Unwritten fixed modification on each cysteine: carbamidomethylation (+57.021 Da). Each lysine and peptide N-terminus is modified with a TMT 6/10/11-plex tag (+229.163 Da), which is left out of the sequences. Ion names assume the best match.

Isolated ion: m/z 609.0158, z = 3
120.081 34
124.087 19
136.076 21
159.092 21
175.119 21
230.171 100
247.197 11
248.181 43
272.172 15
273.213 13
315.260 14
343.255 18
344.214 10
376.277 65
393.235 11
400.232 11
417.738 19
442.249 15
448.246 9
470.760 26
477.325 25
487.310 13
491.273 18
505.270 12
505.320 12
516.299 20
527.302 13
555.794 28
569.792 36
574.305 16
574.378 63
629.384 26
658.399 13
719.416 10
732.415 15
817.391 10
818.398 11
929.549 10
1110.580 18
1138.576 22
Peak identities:
m/z 376.277: y1+
m/z 477.325: y2+
m/z 574.378: y3+
m/z 505.270: b6++
m/z 1138.576: b7+
m/z 569.792: b7++
m/z 1110.580: a7+
m/z 120.081: imm F
m/z 136.076: imm Y
m/z 230.171: tag ion
Assignment: REPSYFEIPTK 99%
Modified residues: only the fixed ones
Theoretical neutral mass: 1824.0187 Da
Precursor mass error: +3.7 ppm
Matched intensity: 45%
Cleavages seen: 5 of 10
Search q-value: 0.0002
Precursor neutral mass: 1824.026 Da

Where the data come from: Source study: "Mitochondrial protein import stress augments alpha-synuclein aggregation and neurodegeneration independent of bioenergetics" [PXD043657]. Sample from Mus musculus. Conditions of this sample: material: spinal cord, Triton X-100 insoluble fraction; extract: 0.5% Triton X-100 insoluble fraction. For digestion, trypsin was used. Analysis was carried out on Orbitrap Fusion Lumos.